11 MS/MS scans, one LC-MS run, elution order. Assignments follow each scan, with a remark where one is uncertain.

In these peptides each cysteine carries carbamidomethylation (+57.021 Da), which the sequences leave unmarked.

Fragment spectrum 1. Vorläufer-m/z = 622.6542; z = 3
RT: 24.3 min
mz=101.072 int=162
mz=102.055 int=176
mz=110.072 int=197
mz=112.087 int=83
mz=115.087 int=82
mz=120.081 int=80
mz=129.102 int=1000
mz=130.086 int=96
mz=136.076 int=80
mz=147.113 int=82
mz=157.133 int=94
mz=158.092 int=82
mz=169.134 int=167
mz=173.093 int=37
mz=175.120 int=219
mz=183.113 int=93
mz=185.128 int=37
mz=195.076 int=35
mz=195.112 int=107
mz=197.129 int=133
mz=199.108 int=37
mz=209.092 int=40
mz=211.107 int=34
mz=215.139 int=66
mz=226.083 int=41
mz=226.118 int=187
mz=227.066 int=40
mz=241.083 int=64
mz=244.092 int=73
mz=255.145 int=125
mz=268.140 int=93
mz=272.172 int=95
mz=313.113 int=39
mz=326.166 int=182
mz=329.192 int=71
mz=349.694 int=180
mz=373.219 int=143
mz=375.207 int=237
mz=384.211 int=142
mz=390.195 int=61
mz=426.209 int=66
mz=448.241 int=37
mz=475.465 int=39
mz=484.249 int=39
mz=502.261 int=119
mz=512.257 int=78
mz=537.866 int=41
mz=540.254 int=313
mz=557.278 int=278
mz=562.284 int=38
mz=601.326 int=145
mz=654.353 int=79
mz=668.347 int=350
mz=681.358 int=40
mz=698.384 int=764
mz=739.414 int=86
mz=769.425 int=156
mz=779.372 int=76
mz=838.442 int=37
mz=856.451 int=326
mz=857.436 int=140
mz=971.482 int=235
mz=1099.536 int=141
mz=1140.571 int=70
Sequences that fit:
* (-17.03)-QRASNKVQDSAPVETPR 99%
Chemical formula: C77H128N26O28 | Bond coverage: 14 of 16 | From protein: Heme oxygenase 1 (HMOX1, P09601) | Neutral mass: 1864.941 Da | Order taken from the database: Q1-R2, A3-S4
Interpreted peaks: 175.120 -> y1; 272.172 -> y2; 373.219 -> y3; 502.261 -> y4; 601.326 -> y5; 698.384 -> y6; 349.694 -> y6++; 769.425 -> y7; 856.451 -> y8; 971.482 -> y9; 1099.536 -> y10; 268.140 -> b2; 426.209 -> b4; 540.254 -> b5; 668.347 -> b6; 384.211 -> b7++; 448.241 -> b8++; 158.092 -> y1-NH3; 255.145 -> y2-NH3; 484.249 -> y4-H2O; 681.358 -> y6-NH3; 838.442 -> y8-H2O; 326.166 -> b6-NH3++; 375.207 -> b7-H2O++; 512.257 -> a5; 169.134 -> internal-PV-CO; 197.129 -> internal-PV; 199.108 -> internal-TP; 244.092 -> internal-QD; 101.072 -> imm. Q; 102.055 -> imm. E; 112.087 -> imm. R-NH3

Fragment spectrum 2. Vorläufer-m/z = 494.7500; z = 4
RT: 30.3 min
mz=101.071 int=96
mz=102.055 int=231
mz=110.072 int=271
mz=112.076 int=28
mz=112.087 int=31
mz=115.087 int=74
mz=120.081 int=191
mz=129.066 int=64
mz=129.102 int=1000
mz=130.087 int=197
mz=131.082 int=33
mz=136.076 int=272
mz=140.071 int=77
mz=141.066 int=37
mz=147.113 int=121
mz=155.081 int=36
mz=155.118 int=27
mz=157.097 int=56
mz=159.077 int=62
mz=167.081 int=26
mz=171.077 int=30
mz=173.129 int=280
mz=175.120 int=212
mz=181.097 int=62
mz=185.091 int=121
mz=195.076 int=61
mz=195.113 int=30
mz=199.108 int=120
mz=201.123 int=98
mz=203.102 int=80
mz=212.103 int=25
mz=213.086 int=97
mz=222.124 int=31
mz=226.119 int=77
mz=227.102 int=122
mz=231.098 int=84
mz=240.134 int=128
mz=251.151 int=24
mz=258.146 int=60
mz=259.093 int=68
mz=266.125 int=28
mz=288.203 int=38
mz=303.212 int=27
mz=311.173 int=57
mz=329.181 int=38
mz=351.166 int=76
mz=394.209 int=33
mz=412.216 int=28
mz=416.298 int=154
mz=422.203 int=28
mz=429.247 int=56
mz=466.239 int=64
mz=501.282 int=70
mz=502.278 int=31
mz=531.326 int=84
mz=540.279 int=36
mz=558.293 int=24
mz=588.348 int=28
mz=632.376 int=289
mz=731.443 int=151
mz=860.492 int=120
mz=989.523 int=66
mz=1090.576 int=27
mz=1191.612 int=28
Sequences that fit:
* EKATQPETTEEVTDLKR selected as M+1 80%
* EKATQ(+0.98)PETTEEVTDLKR 10%
From protein: Shootin-1 (SHTN1, A0MZ66) | Neutral mass: 1974.971 Da (M+1 peak)
Interpreted peaks (top candidate): 175.120 -> y1; 303.212 -> y2; 416.298 -> y3; 531.326 -> y4; 632.376 -> y5; 731.443 -> y6; 860.492 -> y7; 989.523 -> y8; 1090.576 -> y9; 1191.612 -> y10; 258.146 -> b2; 329.181 -> b3; 558.293 -> b5; 240.134 -> b2-H2O; 311.173 -> b3-H2O; 412.216 -> b4-H2O; 540.279 -> b5-H2O; 102.055 -> a1; 429.247 -> internal-KATQ; 101.071 -> imm. Q; 112.087 -> imm. R-NH3

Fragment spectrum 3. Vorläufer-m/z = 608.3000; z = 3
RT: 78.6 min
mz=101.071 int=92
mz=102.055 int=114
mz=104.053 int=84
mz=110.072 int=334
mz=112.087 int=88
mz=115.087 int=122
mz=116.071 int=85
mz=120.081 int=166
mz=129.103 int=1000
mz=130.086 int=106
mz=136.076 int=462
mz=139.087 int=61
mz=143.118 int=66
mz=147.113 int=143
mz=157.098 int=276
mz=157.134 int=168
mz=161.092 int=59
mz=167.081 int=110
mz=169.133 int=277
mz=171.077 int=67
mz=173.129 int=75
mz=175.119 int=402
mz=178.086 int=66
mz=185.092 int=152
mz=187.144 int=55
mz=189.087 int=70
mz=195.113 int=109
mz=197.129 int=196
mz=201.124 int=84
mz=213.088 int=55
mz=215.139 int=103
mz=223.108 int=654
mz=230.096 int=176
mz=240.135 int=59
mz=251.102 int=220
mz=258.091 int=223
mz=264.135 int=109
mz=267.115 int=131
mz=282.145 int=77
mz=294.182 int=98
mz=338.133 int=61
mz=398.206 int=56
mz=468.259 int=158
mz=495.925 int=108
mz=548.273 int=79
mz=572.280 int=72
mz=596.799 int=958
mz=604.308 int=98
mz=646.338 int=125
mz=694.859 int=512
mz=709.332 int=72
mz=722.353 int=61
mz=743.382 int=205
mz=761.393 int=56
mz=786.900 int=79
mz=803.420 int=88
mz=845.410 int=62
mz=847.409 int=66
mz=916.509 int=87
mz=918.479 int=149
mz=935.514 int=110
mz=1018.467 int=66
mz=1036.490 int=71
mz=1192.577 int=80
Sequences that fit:
* SYSPPVPCPVGSTYRR 99%
Chemical formula: C80H123N23O24S | Bond coverage: 8 of 15 | From protein: Sortilin-related receptor (SORL1, Q92673) | Neutral mass: 1821.878 Da | Order taken from the database: S1-Y2, P9-R15
Interpreted peaks: 175.119 -> y1; 935.514 -> y8; 468.259 -> y8++; 548.273 -> y9++; 1192.577 -> y10; 596.799 -> y10++; 646.338 -> y11++; 694.859 -> y12++; 743.382 -> y13++; 495.925 -> y13+++; 786.900 -> y14++; 251.102 -> b2; 338.133 -> b3; 722.353 -> y6-NH3; 918.479 -> y8-NH3; 223.108 -> a2; 129.103 -> internal-VG-CO; 157.098 -> internal-VG; 161.092 -> internal-ST-CO; 167.081 -> internal-SP-H2O; 169.133 -> internal-PV-CO; 171.077 -> internal-ST-H2O; 185.092 -> internal-SP; 189.087 -> internal-ST; 195.113 -> internal-PP; 197.129 -> internal-PV; 230.096 -> internal-PC-CO; 258.091 -> internal-PC; 264.135 -> internal-SPP-H2O; 282.145 -> internal-SPP; 294.182 -> internal-PPV; 112.087 -> imm. R-NH3; 136.076 -> imm. Y

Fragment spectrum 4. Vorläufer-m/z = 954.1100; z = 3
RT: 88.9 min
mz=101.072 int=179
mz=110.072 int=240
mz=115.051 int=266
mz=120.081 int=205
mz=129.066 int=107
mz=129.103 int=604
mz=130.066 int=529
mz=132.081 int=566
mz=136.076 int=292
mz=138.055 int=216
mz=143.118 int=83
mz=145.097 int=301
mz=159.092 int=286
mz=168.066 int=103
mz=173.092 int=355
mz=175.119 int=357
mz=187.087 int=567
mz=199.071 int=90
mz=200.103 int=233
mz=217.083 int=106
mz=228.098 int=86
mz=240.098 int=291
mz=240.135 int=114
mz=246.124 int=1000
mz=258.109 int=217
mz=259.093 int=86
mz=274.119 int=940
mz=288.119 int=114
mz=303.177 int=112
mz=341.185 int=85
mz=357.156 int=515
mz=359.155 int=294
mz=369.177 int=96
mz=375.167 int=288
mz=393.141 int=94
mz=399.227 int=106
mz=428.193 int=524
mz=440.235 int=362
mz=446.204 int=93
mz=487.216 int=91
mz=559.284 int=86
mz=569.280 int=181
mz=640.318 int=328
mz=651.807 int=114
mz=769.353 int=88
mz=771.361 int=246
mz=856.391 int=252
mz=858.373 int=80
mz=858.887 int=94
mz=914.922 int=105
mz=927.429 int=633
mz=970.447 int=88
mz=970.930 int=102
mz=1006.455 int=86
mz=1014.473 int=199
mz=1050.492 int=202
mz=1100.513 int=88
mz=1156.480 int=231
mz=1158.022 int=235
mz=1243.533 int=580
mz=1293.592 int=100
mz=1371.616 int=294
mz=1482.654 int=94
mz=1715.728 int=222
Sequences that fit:
* SWTAVDTAAQISEQKSNDASEAEHQR selected as M+1 90%
Chemical formula: C117H183N37O47 | Bond coverage: 19 of 25 | From protein: HLA class I histocompatibility antigen, alpha chain E (HLA-E, P13747) | Neutral mass: 2859.308 Da (M+1 peak) | Order taken from the database: S1-W2, T7-A8, A9-Q10, S12-Q14, N17-D18
Interpreted peaks: 175.119 -> y1; 303.177 -> y2; 440.235 -> y3; 569.280 -> y4; 640.318 -> y5; 769.353 -> y6; 856.391 -> y7; 927.429 -> y8; 1156.480 -> y10; 1243.533 -> y11; 1371.616 -> y12; 1715.728 -> y15; 858.373 -> y15++; 914.922 -> y16++; 1014.473 -> y18++; 1100.513 -> y20++; 1158.022 -> y21++; 1293.592 -> y24++; 274.119 -> b2; 375.167 -> b3; 446.204 -> b4; 1482.654 -> y13-NH3; 970.447 -> y17-NH3++; 357.156 -> b3-H2O; 428.193 -> b4-H2O; 246.124 -> a2; 145.097 -> internal-TA-CO; 173.092 -> internal-TA; 199.071 -> internal-DT-H2O; 200.103 -> internal-AQ; 217.083 -> internal-DT; 240.098 -> internal-EQ-H2O; 258.109 -> internal-EQ; 288.119 -> internal-DTA; 359.155 -> internal-DTAA; 101.072 -> imm. Q; 110.072 -> imm. H; 159.092 -> imm. W

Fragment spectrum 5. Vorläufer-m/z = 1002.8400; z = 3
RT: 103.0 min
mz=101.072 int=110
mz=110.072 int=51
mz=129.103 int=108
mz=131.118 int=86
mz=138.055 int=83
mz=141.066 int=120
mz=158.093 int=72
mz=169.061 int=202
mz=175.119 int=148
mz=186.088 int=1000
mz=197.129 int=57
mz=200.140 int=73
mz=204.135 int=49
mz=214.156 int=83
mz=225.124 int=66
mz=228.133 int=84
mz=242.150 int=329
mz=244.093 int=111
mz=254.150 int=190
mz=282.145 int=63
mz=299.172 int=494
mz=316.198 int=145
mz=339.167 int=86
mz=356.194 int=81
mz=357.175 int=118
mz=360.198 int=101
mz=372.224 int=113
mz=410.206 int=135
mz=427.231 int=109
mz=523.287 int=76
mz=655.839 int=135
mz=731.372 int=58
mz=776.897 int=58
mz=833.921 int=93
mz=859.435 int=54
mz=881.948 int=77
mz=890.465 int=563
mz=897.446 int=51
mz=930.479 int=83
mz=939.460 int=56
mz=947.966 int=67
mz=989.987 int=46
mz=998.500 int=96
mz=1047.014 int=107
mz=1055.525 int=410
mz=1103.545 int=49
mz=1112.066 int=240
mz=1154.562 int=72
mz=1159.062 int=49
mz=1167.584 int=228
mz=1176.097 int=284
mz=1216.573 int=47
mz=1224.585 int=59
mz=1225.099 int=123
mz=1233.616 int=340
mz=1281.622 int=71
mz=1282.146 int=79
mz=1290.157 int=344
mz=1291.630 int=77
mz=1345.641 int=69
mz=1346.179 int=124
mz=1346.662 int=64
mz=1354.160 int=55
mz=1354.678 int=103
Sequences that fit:
* ANLQIDQINTDLNLERSHAQKNENAR selected as M+1 85%
* ANLQ(+0.98)IDQINTDLNLERSHAQKNENAR 5%
Chemical formula: C123H205N43O45 | Bond coverage: 19 of 25 | From protein: Myosin-9 (MYH9, P35579) | Neutral mass: 3005.498 Da (M+1 peak) | Order taken from the database: A1-N2, L14-E15, S17-H18, K21-E23, N24-A25
Interpreted peaks (top candidate): 175.119 -> y1; 360.198 -> y3; 731.372 -> y6; 859.435 -> y7; 930.479 -> y8; 1154.562 -> y10; 655.839 -> y11++; 776.897 -> y13++; 833.921 -> y14++; 890.465 -> y15++; 947.966 -> y16++; 998.500 -> y17++; 1055.525 -> y18++; 1112.066 -> y19++; 1176.097 -> y20++; 1233.616 -> y21++; 1290.157 -> y22++; 1354.160 -> y23++; 186.088 -> b2; 299.172 -> b3; 427.231 -> b4; 881.948 -> y15-NH3++; 939.460 -> y16-NH3++; 989.987 -> y17-NH3++; 1047.014 -> y18-NH3++; 1103.545 -> y19-NH3++; 1167.584 -> y20-NH3++; 1224.585 -> y21-H2O++; 1225.099 -> y21-NH3++; 1281.622 -> y22-NH3++; 169.061 -> b2-NH3; 282.145 -> b3-NH3; 410.206 -> b4-NH3; 523.287 -> b5-NH3; 158.093 -> a2; 200.140 -> internal-NL-CO; 214.156 -> internal-LQ-CO; 228.133 -> internal-NL; 242.150 -> internal-LQ; 244.093 -> internal-DQ; 356.194 -> internal-NLQ; 357.175 -> internal-QID; 101.072 -> imm. Q; 110.072 -> imm. H

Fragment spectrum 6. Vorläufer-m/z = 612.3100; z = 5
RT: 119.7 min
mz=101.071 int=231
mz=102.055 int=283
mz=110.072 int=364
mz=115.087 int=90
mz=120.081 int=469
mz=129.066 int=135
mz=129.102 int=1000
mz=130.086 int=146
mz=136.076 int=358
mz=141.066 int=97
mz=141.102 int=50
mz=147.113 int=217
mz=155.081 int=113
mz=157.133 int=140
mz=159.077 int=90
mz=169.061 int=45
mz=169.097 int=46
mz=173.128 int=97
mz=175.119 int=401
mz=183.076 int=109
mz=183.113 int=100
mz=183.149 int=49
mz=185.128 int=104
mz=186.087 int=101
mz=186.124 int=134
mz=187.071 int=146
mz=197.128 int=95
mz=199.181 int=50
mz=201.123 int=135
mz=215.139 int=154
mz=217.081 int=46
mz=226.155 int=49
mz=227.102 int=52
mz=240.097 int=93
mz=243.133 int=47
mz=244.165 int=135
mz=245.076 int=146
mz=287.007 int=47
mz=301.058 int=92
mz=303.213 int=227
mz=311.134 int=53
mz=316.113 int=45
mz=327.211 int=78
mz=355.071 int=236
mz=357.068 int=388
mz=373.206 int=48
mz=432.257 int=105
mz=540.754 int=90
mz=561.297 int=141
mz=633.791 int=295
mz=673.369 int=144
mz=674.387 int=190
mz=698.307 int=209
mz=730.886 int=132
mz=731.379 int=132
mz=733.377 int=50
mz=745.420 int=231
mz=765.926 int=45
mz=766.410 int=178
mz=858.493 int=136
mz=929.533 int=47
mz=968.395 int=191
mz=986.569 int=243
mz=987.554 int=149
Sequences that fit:
* QAQQERDELADEIAN(+0.98)SSGKGALALEEKR 70%
* QAQQERDELADEIANSSGKGALALEEKR selected as M+1 15%
From protein: Myosin-9 (MYH9, P35579) | Neutral mass: 3056.514 Da
Interpreted peaks (top candidate): 175.119 -> y1; 303.213 -> y2; 432.257 -> y3; 561.297 -> y4; 674.387 -> y5; 745.420 -> y6; 858.493 -> y7; 929.533 -> y8; 986.569 -> y9; 673.369 -> y13++; 730.886 -> y14++; 766.410 -> y15++; 183.076 -> b2-NH3; 311.134 -> b3-NH3; 968.395 -> b8-NH3; 540.754 -> b9-H2O++; 633.791 -> b11-H2O++; 698.307 -> b12-H2O++; 101.071 -> a1; 316.113 -> internal-ADE; 102.055 -> imm. E

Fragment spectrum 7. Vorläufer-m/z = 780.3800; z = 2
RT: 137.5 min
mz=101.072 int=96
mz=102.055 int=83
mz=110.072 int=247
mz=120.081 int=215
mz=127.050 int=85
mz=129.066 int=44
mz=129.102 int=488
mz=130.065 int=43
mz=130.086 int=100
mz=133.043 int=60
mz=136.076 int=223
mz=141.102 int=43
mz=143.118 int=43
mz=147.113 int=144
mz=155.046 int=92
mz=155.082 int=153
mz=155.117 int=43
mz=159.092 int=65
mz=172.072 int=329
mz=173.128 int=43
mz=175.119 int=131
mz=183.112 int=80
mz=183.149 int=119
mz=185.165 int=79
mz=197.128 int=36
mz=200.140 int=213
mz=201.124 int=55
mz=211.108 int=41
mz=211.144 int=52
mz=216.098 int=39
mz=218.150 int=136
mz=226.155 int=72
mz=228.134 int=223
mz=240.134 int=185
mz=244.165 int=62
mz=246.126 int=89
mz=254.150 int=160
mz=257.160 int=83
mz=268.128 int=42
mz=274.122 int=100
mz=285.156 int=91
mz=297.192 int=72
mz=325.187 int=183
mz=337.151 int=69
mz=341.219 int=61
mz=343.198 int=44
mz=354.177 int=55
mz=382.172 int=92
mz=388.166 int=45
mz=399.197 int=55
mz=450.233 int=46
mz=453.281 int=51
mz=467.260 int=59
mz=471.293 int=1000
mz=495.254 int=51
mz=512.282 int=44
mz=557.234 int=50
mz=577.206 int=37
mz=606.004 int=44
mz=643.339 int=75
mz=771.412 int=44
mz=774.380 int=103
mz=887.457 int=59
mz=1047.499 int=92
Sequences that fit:
* GNINICLMGDPGVAK selected as M+1 55%
* GNIN(+0.98)ICLMGDPGVAK 35%
From protein: DNA replication licensing factor MCM7 (MCM7, P33993) | Neutral mass: 1558.745 Da (M+1 peak)
Interpreted peaks (top candidate): 147.113 -> y1; 218.150 -> y2; 471.293 -> y5; 643.339 -> y7; 774.380 -> y8; 887.457 -> y9; 1047.499 -> y10; 172.072 -> b2; 285.156 -> b3; 399.197 -> b4; 512.282 -> b5; 129.102 -> y1-H2O; 130.086 -> y1-NH3; 200.140 -> y2-H2O; 201.124 -> y2-NH3; 155.046 -> b2-NH3; 268.128 -> b3-NH3; 382.172 -> b4-NH3; 495.254 -> b5-NH3; 257.160 -> a3; 228.134 -> internal-GVA; 254.150 -> internal-PGV; 325.187 -> internal-PGVA; 341.219 -> internal-INI; 388.166 -> internal-NIC; 133.043 -> imm. C(cam)

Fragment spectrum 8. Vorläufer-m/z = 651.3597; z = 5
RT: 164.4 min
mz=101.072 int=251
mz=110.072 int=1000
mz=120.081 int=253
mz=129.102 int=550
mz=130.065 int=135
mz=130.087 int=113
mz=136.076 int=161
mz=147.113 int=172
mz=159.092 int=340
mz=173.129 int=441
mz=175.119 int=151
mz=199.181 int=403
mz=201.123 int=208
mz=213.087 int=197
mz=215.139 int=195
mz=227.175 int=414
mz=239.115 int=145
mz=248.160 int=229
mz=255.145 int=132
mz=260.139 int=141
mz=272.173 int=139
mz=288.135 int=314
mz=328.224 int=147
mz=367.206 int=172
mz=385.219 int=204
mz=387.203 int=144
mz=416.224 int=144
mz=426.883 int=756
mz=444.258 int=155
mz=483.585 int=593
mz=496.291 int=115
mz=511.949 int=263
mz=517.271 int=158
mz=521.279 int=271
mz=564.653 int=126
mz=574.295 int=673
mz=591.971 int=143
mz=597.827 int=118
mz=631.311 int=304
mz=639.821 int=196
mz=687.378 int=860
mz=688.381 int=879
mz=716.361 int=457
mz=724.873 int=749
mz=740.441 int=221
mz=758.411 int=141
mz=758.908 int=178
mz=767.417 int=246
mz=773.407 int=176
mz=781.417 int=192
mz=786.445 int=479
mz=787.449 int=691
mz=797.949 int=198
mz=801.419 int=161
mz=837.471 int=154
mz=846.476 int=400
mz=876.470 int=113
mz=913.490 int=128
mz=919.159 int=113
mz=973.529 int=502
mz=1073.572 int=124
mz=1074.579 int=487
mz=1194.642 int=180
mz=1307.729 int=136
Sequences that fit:
* RFGRFDREVDIGIPDATGRLEILQIHTK 90%
Chemical formula: C144H234N44O42 | Bond coverage: 10 of 27 | From protein: Transitional endoplasmic reticulum ATPase (VCP, P55072) | Neutral mass: 3251.762 Da | Order taken from the database: R1-D10, I11-G12, A16-L23
Interpreted peaks: 147.113 -> y1; 248.160 -> y2; 385.219 -> y3; 740.441 -> y13++; 797.949 -> y14++; 846.476 -> y15++; 564.653 -> y15+++; 639.821 -> b10++; 426.883 -> b10+++; 724.873 -> b12++; 483.585 -> b12+++; 781.417 -> b13++; 521.279 -> b13+++; 591.971 -> b15+++; 876.470 -> b23+++; 919.159 -> b24+++; 129.102 -> y1-H2O; 130.087 -> y1-NH3; 367.206 -> y3-H2O; 837.471 -> y15-H2O++; 631.311 -> b10-NH3++; 716.361 -> b12-NH3++; 101.072 -> imm. Q; 110.072 -> imm. H; 120.081 -> imm. F

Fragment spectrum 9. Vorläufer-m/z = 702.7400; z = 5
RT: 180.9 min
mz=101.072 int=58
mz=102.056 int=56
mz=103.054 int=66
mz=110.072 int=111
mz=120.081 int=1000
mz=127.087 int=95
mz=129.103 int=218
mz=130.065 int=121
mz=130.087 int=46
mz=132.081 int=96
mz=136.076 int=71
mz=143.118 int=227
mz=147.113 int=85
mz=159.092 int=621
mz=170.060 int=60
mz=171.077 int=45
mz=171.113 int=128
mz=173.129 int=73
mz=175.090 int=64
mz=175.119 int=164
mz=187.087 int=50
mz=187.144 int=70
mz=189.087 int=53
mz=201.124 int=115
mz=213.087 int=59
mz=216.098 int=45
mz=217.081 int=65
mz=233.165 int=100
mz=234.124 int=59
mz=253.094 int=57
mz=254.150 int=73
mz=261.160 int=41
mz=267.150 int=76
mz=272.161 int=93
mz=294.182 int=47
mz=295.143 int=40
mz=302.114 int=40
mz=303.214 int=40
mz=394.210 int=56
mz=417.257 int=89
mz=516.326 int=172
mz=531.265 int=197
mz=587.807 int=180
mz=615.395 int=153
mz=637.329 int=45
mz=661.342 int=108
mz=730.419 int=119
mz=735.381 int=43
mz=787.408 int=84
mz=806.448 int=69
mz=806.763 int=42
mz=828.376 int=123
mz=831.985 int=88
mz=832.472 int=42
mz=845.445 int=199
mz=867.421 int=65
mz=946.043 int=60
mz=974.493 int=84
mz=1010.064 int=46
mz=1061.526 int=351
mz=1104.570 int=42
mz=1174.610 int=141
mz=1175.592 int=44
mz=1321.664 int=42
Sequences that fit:
* AVTIHDTEKCQAWDLGTN(+0.98)FFLSEDDVVNKR 60%
* AVTIHDTEKCQAWDLGTNFFLSEDDVVNKR selected as M+1 35%
From protein: Ubiquitin-like modifier-activating enzyme 6 (UBA6, A0AVT1) | Neutral mass: 3508.664 Da
Interpreted peaks (top candidate): 175.119 -> y1; 303.214 -> y2; 417.257 -> y3; 516.326 -> y4; 615.395 -> y5; 730.419 -> y6; 845.445 -> y7; 974.493 -> y8; 1061.526 -> y9; 531.265 -> y9++; 1174.610 -> y10; 587.807 -> y10++; 1321.664 -> y11; 661.342 -> y11++; 171.113 -> b2; 272.161 -> b3; 637.329 -> b6; 867.421 -> b8; 828.376 -> b14++; 254.150 -> b3-H2O; 143.118 -> a2; 173.129 -> internal-VT-CO; 189.087 -> internal-DT-CO; 201.124 -> internal-VT; 217.081 -> internal-DT; 233.165 -> internal-FL-CO; 253.094 -> internal-HD; 261.160 -> internal-FL; 267.150 -> internal-FF-CO; 295.143 -> internal-FF; 302.114 -> internal-WD; 101.072 -> imm. Q; 102.056 -> imm. E; 110.072 -> imm. H; 120.081 -> imm. F; 159.092 -> imm. W

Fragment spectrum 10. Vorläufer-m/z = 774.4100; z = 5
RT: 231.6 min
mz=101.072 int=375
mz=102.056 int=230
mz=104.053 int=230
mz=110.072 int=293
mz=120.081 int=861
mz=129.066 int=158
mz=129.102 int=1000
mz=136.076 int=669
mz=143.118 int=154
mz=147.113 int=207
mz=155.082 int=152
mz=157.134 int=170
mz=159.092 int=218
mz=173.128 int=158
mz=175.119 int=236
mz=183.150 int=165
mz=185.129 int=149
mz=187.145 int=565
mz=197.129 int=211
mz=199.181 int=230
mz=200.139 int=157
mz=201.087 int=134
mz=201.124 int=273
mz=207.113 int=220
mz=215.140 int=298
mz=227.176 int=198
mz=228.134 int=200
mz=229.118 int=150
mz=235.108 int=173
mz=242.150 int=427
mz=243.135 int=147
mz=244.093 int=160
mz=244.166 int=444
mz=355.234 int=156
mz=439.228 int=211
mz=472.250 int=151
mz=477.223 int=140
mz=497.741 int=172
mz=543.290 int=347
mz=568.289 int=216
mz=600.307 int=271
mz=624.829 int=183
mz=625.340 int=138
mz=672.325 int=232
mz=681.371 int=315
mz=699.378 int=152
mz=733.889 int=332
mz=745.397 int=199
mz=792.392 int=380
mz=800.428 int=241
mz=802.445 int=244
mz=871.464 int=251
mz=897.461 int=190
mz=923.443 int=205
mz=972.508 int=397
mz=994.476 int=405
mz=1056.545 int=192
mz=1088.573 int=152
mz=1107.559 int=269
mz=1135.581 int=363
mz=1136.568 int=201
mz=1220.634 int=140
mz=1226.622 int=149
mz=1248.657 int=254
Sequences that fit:
* TLSHPQQMALLDQTKTLAESALQ(+0.98)LLYTAKEAGGNPK 80%
* TLSHPQQMALLDQTKTLAESALQLLYTAKEAGGNPK selected as M+1 15%
From protein: Talin-1 (TLN1, Q9Y490) | Neutral mass: 3867.014 Da
Interpreted peaks (top candidate): 147.113 -> y1; 244.166 -> y2; 472.250 -> y5; 543.290 -> y6; 672.325 -> y7; 800.428 -> y8; 871.464 -> y9; 972.508 -> y10; 1135.581 -> y11; 568.289 -> y11++; 1248.657 -> y12; 624.829 -> y12++; 681.371 -> y13++; 802.445 -> y15++; 1088.573 -> y21++; 215.140 -> b2; 439.228 -> b4; 792.392 -> b7; 923.443 -> b8; 994.476 -> b9; 497.741 -> b9++; 1107.559 -> b10; 1220.634 -> b11; 897.461 -> b16++; 129.102 -> y1-H2O; 197.129 -> b2-H2O; 187.145 -> a2; 129.066 -> internal-AG; 157.134 -> internal-AL-CO; 173.128 -> internal-LS-CO; 185.129 -> internal-AL; 199.181 -> internal-LL-CO; 200.139 -> internal-AK; 201.087 -> internal-AE; 201.124 -> internal-LS; 227.176 -> internal-LL; 229.118 -> internal-LD; 243.135 -> internal-LQ(+0.98); 244.093 -> internal-DQ; 101.072 -> imm. Q; 102.056 -> imm. E; 104.053 -> imm. M; 110.072 -> imm. H; 136.076 -> imm. Y

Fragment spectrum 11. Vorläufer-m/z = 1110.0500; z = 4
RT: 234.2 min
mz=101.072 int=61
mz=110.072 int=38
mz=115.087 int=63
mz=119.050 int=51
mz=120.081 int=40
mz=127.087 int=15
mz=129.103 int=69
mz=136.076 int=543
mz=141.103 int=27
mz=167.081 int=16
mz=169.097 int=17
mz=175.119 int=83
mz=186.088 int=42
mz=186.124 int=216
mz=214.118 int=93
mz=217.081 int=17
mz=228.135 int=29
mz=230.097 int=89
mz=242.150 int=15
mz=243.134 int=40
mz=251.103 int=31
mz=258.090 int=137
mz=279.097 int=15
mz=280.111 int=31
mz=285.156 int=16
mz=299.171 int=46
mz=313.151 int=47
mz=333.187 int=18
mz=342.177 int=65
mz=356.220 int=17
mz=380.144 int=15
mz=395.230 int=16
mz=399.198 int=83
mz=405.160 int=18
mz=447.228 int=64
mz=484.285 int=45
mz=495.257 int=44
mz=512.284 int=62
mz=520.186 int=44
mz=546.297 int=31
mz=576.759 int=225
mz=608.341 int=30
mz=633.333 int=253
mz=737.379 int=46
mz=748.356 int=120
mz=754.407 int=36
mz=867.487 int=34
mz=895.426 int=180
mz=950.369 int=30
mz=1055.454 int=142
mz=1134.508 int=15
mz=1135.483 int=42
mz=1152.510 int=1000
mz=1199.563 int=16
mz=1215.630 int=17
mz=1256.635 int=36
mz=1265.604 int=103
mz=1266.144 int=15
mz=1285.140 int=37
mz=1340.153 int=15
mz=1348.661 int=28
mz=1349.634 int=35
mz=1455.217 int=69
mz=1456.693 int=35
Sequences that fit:
* NVQGIIEILKGMQELGVHPDQETYTDYVIPCFDSVNSAR selected as M+1 85%
Chemical formula: C194H303N51O64S2 | Bond coverage: 17 of 38 | From protein: Leucine-rich PPR motif-containing protein, mitochondrial (LRPPRC, P42704) | Neutral mass: 4436.171 Da (M+1 peak) | Order taken from the database: N1-V2, I6-E7, L9-D26, Y27-V28, S37-A38
Interpreted peaks: 175.119 -> y1; 333.187 -> y3; 447.228 -> y4; 546.297 -> y5; 633.333 -> y6; 748.356 -> y7; 895.426 -> y8; 1055.454 -> y9; 1152.510 -> y10; 576.759 -> y10++; 1265.604 -> y11; 214.118 -> b2; 342.177 -> b3; 399.198 -> b4; 512.284 -> b5; 754.407 -> b7; 867.487 -> b8; 1455.217 -> b26++; 1134.508 -> y10-H2O; 1135.483 -> y10-NH3; 495.257 -> b5-NH3; 608.341 -> b6-NH3; 737.379 -> b7-NH3; 1256.635 -> b23-H2O++; 186.124 -> a2; 484.285 -> a5; 186.088 -> internal-QG; 217.081 -> internal-TD; 228.135 -> internal-VQ; 230.097 -> internal-PC-CO; 243.134 -> internal-IE; 251.103 -> internal-DY-CO; 258.090 -> internal-PC; 279.097 -> internal-DY; 285.156 -> internal-VQG; 299.171 -> internal-QGI; 356.220 -> internal-IIE; 380.144 -> internal-YTD; 405.160 -> internal-PCF; 520.186 -> internal-PCFD; 101.072 -> imm. Q; 110.072 -> imm. H; 120.081 -> imm. F; 136.076 -> imm. Y

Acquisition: Species of origin: Homo sapiens. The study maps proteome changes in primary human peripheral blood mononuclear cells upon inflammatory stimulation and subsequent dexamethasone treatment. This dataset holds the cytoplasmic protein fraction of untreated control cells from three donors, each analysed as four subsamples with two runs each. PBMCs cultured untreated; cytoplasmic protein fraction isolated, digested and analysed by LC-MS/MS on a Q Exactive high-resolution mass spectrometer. Recorded for this sample: material: peripheral blood mononuclear cells; treatment: untreated control; extract: cytoplasmic proteins; method: LC-MS/MS, Q Exactive. Digest: trypsin. Fragmentation technique: HCD.